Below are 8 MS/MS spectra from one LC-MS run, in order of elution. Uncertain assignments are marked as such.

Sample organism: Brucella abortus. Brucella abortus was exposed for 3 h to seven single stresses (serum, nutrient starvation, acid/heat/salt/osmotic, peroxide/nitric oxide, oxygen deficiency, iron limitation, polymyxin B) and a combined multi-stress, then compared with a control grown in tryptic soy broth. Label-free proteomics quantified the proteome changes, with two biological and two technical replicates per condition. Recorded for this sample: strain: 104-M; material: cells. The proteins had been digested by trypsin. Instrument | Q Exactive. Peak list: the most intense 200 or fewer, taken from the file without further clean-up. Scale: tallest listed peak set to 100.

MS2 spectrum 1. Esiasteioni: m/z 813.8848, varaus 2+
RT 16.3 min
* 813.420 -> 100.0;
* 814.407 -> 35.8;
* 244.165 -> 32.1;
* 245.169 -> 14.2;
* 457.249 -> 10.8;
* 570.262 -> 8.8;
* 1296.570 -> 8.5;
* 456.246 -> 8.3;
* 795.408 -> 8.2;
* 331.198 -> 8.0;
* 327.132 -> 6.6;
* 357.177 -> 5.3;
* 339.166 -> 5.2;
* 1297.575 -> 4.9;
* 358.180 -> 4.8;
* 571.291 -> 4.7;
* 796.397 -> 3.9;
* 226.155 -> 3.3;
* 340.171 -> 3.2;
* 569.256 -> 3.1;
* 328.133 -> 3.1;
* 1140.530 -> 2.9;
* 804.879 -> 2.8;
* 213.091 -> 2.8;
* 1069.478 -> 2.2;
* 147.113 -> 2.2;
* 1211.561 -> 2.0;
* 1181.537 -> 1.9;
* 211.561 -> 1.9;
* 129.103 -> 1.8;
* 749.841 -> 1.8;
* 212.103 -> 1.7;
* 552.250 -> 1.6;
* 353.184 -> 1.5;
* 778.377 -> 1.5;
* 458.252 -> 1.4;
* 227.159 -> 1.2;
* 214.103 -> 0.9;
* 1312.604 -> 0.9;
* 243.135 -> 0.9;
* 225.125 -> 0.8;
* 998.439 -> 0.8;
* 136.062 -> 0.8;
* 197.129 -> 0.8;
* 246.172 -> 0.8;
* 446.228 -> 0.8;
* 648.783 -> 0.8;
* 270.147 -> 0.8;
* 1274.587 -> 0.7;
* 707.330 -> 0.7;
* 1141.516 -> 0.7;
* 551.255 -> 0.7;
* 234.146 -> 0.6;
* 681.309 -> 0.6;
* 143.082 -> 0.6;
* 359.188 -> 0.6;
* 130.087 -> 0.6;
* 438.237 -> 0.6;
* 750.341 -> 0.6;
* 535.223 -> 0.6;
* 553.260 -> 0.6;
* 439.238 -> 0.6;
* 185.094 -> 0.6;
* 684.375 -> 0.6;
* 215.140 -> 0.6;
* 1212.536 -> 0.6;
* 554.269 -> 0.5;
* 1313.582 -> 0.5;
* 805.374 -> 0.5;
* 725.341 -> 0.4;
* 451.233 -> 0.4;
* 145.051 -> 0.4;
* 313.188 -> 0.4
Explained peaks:
147.113,y(1)
234.146,y(2)
331.198,y(3)
446.228,y(4)
998.439,y(9)
1069.478,y(10)
1140.530,y(11)
1211.561,y(12)
1312.604,y(13)
707.330,y(14)^2
778.377,y(16)^2
143.082,b(2)
1181.537,b(13)
1296.570,b(14)
648.783,b(14)^2
129.103,y(1)-H2O
130.087,y(1)-NH3
313.188,y(3)-H2O
804.879,precursor-H2O^2
805.374,precursor-H2O^2 isotope
1297.575,b(14) isotope
Peptide: AAATTAAASAEKDDPSK with a sodium ion in place of a proton (+21.982 Da); the site is not settled - 0.90

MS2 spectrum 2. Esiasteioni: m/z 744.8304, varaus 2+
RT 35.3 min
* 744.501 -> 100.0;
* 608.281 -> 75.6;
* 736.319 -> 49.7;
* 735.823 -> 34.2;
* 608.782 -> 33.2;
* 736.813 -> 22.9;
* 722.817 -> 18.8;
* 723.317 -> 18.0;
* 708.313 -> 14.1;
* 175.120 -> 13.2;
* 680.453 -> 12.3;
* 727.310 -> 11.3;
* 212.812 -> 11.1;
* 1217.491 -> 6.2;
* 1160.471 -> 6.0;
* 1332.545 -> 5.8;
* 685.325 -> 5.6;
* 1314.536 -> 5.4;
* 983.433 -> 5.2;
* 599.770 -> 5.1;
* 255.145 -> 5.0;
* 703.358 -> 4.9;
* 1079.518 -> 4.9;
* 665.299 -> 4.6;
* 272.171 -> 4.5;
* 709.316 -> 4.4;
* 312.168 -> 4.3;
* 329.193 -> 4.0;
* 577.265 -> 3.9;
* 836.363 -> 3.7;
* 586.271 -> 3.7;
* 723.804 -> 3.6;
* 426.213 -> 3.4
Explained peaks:
175.120,y(1)
272.171,y(2)
329.193,y(3)
703.358,y(6)
1079.518,y(9)
1160.471,b(10)
1217.491,b(11)
1314.536,b(12)
255.145,y(2)-NH3
312.168,y(3)-NH3
426.213,y(4)-NH3
735.823,precursor-H2O^2
736.319,precursor-NH3^2
Peptide: ASDNTFQPYNGPR + a sodium ion in place of a proton (+21.982 Da) (site open) - 0.40

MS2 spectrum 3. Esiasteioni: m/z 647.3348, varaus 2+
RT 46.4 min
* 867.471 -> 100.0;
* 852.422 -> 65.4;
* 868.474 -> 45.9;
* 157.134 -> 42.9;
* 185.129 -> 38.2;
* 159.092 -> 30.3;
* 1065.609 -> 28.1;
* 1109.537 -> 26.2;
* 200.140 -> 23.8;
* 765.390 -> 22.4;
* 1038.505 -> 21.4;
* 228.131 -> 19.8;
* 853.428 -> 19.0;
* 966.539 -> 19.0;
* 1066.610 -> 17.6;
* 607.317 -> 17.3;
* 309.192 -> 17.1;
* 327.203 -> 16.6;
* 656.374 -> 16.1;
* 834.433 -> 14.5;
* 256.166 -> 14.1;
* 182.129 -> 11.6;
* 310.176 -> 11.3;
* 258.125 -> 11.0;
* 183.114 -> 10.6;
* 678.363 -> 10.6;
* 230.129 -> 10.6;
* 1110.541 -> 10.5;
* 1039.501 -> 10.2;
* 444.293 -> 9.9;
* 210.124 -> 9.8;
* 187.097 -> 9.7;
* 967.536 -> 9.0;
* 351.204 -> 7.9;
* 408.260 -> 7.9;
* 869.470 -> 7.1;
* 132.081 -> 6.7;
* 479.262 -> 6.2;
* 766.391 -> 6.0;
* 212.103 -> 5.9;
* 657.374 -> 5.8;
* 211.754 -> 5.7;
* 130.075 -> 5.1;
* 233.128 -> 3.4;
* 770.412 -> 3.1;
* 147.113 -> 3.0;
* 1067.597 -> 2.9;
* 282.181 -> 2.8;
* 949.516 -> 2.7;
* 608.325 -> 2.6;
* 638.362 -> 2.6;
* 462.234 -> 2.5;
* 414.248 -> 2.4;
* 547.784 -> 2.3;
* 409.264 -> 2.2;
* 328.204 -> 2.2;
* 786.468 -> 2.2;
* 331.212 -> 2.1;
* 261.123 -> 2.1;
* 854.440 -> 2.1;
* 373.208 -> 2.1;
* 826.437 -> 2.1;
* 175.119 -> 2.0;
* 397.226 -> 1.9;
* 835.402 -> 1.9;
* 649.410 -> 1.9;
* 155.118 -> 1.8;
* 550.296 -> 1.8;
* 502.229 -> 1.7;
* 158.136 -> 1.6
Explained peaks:
147.113,y(1)
351.204,y(3)
479.262,y(4)
550.296,y(5)
607.317,y(6)
678.363,y(7)
765.390,y(8)
852.422,y(9)
1038.505,y(10)
1109.537,y(11)
185.129,b(2)
256.166,b(3)
462.234,y(4)-NH3
835.402,y(9)-NH3
157.134,a(2)
230.129,internal-AW-CO
258.125,internal-AW
159.092,imm W
158.136,a(2) isotope
608.325,y(6) isotope
766.391,y(8) isotope
853.428,y(9) isotope
1039.501,y(10) isotope
1110.541,y(11) isotope
Peptide: AIAWSSAGAQGFK - 0.99
Molecular formula: C59H88N16O17; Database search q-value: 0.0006; Specificity: one end was not made by the enzyme

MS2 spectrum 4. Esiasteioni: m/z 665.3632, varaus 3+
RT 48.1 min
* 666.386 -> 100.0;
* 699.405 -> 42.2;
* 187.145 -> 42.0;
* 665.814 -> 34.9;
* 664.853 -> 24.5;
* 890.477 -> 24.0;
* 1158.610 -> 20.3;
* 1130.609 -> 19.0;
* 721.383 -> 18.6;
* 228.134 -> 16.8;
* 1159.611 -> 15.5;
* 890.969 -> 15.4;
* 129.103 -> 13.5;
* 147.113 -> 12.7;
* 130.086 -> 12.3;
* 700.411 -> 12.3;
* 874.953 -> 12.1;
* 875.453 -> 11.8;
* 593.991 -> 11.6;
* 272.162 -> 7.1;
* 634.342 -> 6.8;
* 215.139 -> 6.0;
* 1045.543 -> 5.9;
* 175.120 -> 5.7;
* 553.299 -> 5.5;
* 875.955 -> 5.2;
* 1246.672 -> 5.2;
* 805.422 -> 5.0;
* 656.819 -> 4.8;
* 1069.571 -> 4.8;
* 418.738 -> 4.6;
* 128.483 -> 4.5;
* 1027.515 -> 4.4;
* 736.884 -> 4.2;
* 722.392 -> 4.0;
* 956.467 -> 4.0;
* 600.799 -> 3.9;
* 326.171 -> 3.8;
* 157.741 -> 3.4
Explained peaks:
147.113,y(1)
699.405,y(6)
418.738,y(7)^2
736.884,y(13)^2
805.422,y(14)^2
890.477,y(16)^2
215.139,b(2)
272.162,b(3)
1045.543,b(10)
1158.610,b(11)
874.953,b(16)^2
129.103,y(1)-H2O
130.086,y(1)-NH3
1027.515,b(10)-H2O
187.145,a(2)
228.134,internal-VQ
326.171,internal-PEV
553.299,internal-PEVQV
700.411,y(6) isotope
875.453,b(16)^2 isotope
875.955,b(16)^2 2nd isotope
1159.611,b(11) isotope
Peptide: TIGLHEVSVSLHPEVQVK plus a sodium ion in place of a proton (+21.982 Da), site not determined - 0.90

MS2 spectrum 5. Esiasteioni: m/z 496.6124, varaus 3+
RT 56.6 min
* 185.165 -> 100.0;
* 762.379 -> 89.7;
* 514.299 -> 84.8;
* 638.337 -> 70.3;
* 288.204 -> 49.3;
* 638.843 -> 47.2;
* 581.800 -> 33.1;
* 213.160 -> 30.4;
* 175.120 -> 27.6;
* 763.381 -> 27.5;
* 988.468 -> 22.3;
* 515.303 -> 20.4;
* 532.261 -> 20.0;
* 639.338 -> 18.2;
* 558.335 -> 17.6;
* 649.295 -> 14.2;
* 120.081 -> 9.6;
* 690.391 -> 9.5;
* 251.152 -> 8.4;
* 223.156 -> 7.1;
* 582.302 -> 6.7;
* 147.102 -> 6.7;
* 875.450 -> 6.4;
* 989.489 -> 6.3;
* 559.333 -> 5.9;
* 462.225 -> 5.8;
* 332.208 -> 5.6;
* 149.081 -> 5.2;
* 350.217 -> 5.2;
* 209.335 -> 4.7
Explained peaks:
175.120,y(1)
288.204,y(2)
514.299,y(4)
532.261,y(10)^2
581.800,y(11)^2
638.337,y(12)^2
213.160,b(2)
185.165,a(2)
515.303,y(4) isotope
582.302,y(11)^2 isotope
638.843,y(12)^2 isotope
Peptide: VILVGNLGADPEIR with a sodium ion in place of a proton (+21.982 Da) (unlocalised) - 0.40

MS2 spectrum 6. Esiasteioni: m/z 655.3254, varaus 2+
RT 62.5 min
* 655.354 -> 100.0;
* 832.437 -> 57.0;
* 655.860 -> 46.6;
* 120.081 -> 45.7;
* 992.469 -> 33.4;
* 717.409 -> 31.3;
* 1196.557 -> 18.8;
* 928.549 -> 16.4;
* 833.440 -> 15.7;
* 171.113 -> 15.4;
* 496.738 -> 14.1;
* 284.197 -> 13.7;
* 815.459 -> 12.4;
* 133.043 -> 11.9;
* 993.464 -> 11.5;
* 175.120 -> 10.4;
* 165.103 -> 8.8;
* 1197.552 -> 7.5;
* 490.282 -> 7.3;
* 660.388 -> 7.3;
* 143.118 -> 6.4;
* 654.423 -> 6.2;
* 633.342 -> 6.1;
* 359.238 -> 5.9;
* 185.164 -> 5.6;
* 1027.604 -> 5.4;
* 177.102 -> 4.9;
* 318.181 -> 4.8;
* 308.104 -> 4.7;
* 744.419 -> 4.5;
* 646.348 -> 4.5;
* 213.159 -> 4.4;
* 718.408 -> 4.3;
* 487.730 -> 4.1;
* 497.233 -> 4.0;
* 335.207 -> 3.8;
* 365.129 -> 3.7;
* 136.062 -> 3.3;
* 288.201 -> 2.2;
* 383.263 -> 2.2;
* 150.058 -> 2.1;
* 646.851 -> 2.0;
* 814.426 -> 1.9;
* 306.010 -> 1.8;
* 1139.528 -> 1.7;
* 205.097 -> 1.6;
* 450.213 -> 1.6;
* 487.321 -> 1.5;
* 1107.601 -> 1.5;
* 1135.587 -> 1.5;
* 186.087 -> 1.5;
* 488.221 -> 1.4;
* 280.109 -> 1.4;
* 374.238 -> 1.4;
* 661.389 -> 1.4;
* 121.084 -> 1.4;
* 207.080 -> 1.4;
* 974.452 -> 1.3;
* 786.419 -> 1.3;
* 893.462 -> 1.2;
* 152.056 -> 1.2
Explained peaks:
175.120,y(1)
288.201,y(2)
359.238,y(3)
490.282,y(4)
660.388,y(6)
717.409,y(7)
832.437,y(8)
992.469,y(9)
496.738,y(9)^2
1139.528,y(10)
1196.557,y(11)
171.113,b(2)
318.181,b(3)
488.221,y(9)-NH3^2
143.118,a(2)
177.102,internal-GF-CO
205.097,internal-GF
365.129,internal-GFC[Carbamidomethyl]
120.081,imm F
133.043,imm C(cam)
121.084,imm F isotope
661.389,y(6) isotope
718.408,y(7) isotope
833.440,y(8) isotope
993.464,y(9) isotope
1197.552,y(11) isotope
Peptide: IGFC[Carbamidomethyl]N[Deamidated]GGLMALR - 0.99
Molecular formula: C56H92N16O16S2; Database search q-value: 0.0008

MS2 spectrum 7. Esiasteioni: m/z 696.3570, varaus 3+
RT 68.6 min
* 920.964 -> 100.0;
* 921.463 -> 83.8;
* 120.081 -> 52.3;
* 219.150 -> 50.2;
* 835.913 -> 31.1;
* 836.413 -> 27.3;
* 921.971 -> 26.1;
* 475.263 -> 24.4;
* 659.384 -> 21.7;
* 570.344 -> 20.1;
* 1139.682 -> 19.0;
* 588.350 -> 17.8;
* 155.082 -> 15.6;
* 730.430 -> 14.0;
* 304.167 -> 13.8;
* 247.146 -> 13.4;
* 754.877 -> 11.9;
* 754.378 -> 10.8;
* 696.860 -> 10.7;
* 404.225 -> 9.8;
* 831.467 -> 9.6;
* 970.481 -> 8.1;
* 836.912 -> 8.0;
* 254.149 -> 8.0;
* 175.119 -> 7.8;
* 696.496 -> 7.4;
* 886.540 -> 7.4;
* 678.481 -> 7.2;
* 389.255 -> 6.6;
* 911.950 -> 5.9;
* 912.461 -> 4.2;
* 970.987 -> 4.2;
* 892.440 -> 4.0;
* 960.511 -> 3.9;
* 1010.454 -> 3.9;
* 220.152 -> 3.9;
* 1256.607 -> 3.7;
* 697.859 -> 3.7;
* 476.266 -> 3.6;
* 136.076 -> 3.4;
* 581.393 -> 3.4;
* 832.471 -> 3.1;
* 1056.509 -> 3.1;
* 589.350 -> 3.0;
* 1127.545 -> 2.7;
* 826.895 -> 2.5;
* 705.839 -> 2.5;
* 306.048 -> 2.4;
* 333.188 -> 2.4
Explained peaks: -
Peptide: no peptide assigned

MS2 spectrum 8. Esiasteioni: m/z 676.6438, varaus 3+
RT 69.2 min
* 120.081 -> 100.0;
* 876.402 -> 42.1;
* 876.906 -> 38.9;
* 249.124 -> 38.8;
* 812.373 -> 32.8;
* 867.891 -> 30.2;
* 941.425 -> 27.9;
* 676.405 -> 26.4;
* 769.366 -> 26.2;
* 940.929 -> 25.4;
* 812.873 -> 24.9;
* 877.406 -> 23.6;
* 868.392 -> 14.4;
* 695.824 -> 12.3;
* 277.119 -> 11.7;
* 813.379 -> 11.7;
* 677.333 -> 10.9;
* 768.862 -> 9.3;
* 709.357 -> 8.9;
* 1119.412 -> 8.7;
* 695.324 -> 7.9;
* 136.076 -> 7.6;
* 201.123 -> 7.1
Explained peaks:
695.324,y(11)^2
768.862,y(12)^2
812.373,y(13)^2
876.402,y(14)^2
940.929,y(15)^2
277.119,b(2)
867.891,y(14)-NH3^2
249.124,a(2)
201.123,internal-SL
120.081,imm F
136.076,imm Y
695.824,y(11)^2 isotope
812.873,y(13)^2 isotope
813.379,y(13)^2 2nd isotope
868.392,y(14)-NH3^2 isotope
876.906,y(14)^2 isotope
877.406,y(14)^2 2nd isotope
941.425,y(15)^2 isotope
Peptide: FEQSFWSGQSLEELYR and a sodium ion in place of a proton (+21.982 Da), position not fixed by the fragments - 0.40